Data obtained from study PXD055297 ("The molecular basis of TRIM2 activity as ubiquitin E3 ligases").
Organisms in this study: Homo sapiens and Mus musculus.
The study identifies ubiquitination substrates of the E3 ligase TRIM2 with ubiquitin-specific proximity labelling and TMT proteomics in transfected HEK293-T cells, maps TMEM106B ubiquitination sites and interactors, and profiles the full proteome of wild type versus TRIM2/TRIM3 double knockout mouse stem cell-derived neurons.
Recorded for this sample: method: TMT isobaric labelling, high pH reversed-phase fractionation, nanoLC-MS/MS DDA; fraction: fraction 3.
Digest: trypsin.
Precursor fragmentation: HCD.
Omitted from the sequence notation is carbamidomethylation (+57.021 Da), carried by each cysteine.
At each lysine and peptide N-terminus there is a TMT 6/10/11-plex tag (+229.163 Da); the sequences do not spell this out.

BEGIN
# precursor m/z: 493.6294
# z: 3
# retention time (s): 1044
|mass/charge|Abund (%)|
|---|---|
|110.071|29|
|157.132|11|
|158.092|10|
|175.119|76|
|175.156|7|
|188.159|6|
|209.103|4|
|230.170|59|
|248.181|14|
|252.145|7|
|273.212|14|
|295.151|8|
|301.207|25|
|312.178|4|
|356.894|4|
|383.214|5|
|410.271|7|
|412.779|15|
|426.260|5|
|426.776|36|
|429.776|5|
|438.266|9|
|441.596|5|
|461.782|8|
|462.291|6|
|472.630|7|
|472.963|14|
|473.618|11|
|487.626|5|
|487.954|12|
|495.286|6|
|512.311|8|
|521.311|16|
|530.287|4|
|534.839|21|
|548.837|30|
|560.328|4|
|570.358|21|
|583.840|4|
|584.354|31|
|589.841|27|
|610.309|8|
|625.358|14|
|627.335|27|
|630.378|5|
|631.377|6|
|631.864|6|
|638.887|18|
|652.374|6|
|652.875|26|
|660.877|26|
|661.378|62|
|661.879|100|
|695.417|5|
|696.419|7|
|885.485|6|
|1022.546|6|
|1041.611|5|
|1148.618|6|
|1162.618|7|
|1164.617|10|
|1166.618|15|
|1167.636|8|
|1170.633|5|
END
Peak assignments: 175.119: y1, 312.178: y2, 383.214: y3, 530.287: y4, 627.335: y5, 1041.611: y7, 521.311: y7++, 589.841: y8++, 301.207: b1, 438.266: b2, 495.286: b3, 426.776: b4++, 548.837: b6++, 584.354: b7++, 158.092: y1-NH3, 295.151: y2-NH3, 610.309: y5-NH3, 273.212: a1, 410.271: a2, 487.626: precursor-H2O+++, 487.954: precursor-NH3+++, 209.103: int AH, 110.071: immonium H, 230.170: whole tag
Peptide candidates: {"AHGKPFAHR": "almost certain, 99%"}
PTMs: only the fixed ones
Formula: C62[13C]8H109N19[15N]2O14
Monoisotopic mass: 1477.8672 Da
Matched intensity: 46%
Backbone bonds with an ion: 8 of 8
From protein: Delta-1-pyrroline-5-carboxylate synthase (Aldh18a1, Q9Z110)
Location: 56-64
Neutral mass: 1477.866 Da